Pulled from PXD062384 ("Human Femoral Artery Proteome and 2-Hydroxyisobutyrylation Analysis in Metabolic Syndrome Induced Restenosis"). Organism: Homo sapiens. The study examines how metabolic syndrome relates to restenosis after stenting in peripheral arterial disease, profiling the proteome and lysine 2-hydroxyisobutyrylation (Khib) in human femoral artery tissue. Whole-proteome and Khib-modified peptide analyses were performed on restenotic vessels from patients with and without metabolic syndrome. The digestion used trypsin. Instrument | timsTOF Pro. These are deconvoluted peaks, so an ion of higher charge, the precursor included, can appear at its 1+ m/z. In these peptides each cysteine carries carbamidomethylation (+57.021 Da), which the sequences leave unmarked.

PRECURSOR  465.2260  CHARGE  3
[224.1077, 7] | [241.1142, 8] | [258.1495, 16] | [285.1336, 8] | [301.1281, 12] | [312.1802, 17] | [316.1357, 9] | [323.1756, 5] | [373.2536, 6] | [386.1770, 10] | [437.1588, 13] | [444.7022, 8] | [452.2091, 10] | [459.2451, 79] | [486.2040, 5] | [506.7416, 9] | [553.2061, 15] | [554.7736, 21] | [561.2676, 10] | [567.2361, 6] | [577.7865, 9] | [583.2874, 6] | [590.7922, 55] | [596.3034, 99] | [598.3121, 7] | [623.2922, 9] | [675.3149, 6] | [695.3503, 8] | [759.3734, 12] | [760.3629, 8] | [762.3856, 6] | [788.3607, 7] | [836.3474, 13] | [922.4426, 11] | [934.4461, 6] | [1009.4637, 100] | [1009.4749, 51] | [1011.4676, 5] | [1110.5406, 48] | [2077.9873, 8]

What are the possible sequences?
DVAVSYYHFHR
Certainty: 99%

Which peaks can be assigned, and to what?
1009.4637 y7, 596.3034 y4, 459.2451 y3, 554.7736 y8^2, 312.1802 y2, 258.1495 a3, 759.3734 y5, 922.4426 y6

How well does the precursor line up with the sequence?
Calculated m/z 465.2264 implies an error of -0.9 ppm.

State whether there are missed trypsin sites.
None were missed.